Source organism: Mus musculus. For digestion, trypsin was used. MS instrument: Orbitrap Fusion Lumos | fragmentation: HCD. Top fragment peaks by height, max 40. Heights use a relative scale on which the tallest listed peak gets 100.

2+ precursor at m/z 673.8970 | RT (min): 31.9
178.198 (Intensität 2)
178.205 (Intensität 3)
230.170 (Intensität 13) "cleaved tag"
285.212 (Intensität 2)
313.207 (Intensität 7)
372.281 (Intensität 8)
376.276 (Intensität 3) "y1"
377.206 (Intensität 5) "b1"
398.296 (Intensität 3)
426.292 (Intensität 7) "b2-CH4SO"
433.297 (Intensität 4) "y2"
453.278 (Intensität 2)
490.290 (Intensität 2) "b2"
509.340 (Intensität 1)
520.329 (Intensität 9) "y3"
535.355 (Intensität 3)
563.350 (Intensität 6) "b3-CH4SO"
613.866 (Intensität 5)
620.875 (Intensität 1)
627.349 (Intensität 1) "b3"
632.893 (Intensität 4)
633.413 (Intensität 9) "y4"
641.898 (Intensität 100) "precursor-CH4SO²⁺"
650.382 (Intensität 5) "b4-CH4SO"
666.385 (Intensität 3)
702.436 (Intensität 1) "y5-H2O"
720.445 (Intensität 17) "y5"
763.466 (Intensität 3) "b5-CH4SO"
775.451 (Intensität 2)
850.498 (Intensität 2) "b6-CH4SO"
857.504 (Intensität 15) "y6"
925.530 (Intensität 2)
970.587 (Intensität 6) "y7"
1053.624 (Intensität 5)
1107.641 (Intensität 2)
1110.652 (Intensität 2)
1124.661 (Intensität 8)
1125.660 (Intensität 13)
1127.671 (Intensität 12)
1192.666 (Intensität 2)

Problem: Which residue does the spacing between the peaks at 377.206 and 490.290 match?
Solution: Gap of 113.084 observed, consistent with residue mass 113.084 for leucine or isoleucine (L/I).

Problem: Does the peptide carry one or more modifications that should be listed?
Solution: Yes, a TMT 6/10/11-plex tag on the N-terminus, oxidation on M1 and a TMT 6/10/11-plex tag on K8.

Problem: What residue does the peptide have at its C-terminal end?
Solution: The residue is lysine (K).

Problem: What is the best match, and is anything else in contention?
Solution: (tmt)-M(ox)IHSLSGK(tmt) (prob. 99%)

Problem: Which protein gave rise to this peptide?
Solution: Kynurenine 3-monooxygenase (Kmo, Q91WN4), residues 86 to 93.

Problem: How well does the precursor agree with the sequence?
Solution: Using the theoretical m/z of 673.8970, one obtains an error of +0.1 ppm.

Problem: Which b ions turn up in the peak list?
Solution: b1, b2 and b3.